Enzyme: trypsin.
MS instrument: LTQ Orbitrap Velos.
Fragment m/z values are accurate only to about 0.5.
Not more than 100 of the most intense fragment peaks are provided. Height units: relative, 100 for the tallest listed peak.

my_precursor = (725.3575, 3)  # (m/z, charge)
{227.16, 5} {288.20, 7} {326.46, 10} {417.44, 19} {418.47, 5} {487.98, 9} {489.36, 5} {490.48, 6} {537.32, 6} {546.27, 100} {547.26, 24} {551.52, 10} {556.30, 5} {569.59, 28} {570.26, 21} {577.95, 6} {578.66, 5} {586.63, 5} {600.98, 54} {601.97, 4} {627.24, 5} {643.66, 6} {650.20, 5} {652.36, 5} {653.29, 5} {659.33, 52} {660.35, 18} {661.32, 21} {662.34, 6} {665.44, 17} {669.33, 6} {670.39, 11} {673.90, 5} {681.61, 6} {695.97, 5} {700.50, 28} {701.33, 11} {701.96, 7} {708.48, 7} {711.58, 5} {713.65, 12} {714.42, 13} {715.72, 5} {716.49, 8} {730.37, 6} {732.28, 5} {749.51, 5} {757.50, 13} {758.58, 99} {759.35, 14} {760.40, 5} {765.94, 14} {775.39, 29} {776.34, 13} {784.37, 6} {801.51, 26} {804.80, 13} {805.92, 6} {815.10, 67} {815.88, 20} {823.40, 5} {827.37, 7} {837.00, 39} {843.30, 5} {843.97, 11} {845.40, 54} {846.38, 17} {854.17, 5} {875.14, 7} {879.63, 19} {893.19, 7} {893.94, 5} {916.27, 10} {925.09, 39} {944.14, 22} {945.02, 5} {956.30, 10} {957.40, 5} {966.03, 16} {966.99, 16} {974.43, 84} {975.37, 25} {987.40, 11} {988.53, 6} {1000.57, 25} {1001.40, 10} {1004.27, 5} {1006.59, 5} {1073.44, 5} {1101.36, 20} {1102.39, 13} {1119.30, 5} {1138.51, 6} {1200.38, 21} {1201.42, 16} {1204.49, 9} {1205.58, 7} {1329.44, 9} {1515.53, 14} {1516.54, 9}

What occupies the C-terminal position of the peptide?
Arginine, symbol R.

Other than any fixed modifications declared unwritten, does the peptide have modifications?
Nope.

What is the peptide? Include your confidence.
- LIVYGDNPDNVEDAIEELR, 0.99

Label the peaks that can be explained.
227.16 is b_2+; 288.20 is y_2+; 487.98 is y_8++; 489.36 is b_4+; 537.32 is y_9++; 546.27 is y_4+ or b_5+; 551.52 is b_10++; 600.98 is b_11++; 659.33 is y_5+; 660.35 is y_5+ 13C; 661.32 is b_6+; 662.34 is b_6+ 13C; 665.44 is b_12++; 700.50 is y_12++; 730.37 is y_6+; 757.50 is y_13++; 758.58 is b_14++; 775.39 is b_7+; 776.34 is b_7+ 13C; 815.10 is b_15++ or y_14++; 827.37 is y_7-H2O+; 843.30 is y_15++; 845.40 is y_7+; 846.38 is y_7+ 13C; 879.63 is b_16++; 925.09 is y_16++; 944.14 is b_17++; 974.43 is y_8+; 975.37 is y_8+ 13C; 987.40 is b_9+; 988.53 is b_9+ 13C; 1000.57 is b_18++; 1073.44 is y_9+; 1101.36 is b_10+; 1102.39 is b_10+ 13C; 1515.53 is b_14+; 1516.54 is b_14+ 13C

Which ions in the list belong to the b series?
b2, b4, b6, b7, b9, b10, b11, b12, b14, b16, b17 and b18.

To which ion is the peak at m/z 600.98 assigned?
The peak at m/z 600.98 is b_11++: the first 11 residues (LIVYGDNPDNV), charge 2+.

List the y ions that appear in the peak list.
y2, y5, y6, y7, y8, y9, y12, y13, y15 and y16.

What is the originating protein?
K Homology domain-containing protein (BEMITA_LOCUS978, A0A9P0EW62), residues 1132 to 1150.